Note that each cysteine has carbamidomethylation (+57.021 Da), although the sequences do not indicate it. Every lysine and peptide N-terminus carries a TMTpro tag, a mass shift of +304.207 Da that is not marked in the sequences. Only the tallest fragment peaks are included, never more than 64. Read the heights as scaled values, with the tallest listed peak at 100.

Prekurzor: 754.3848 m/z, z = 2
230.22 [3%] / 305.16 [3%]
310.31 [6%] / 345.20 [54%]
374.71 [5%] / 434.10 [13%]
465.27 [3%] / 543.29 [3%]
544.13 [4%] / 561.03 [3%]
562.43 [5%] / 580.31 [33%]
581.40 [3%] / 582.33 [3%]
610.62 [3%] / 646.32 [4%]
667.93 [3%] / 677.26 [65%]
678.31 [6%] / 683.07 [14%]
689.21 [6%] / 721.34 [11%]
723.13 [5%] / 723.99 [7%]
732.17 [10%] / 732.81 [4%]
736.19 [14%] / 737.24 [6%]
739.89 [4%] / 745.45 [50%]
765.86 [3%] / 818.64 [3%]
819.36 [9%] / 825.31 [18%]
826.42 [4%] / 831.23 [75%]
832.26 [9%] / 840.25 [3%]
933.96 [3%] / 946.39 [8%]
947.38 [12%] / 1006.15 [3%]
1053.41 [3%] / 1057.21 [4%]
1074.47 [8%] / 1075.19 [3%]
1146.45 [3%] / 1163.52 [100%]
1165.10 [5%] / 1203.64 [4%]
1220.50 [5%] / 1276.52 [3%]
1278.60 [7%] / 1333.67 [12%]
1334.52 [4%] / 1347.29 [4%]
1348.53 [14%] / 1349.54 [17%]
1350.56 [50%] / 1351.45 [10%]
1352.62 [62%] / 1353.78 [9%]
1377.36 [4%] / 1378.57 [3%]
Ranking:
- EQDAAQTDGLR (0.99)
Modified residues: only the fixed ones; Molecular formula: C55[13C]7H103N17[15N]2O24; Calculated monoisotopic mass: 1506.7599 Da; Explained intensity: 53%; Stretches of unproven order: T7-D8
What each peak is:
  345.20 y3
  434.10 b1
  543.29 y5-18
  677.26 b3
  678.31 b3+i
  689.21 y6
  745.45 prec-18^2
  819.36 b5
  831.23 y8
  832.26 y8+i
  946.39 y9
  947.38 b6
  1074.47 y10
  1146.45 b8-17
  1163.52 b8
  1220.50 b9
  1333.67 b10
  1334.52 b10+i

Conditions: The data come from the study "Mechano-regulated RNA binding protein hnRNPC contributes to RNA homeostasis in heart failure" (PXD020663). The sample was obtained from Homo sapiens. FASP tryptic digestion, TMTpro 16-plex or TMT 10-plex labelling, basic reversed-phase prefractionation into 10 concatenated fractions, nanoLC on C18 Orbitrap Fusion Lumos, data-dependent SPS-MS3 reporter quantitation. The enzyme used for digestion was trypsin. Acquisition details: instrument Orbitrap Fusion Lumos, fragmentation CID. Fragments were measured at unit resolution, so match them within 0.5 m/z.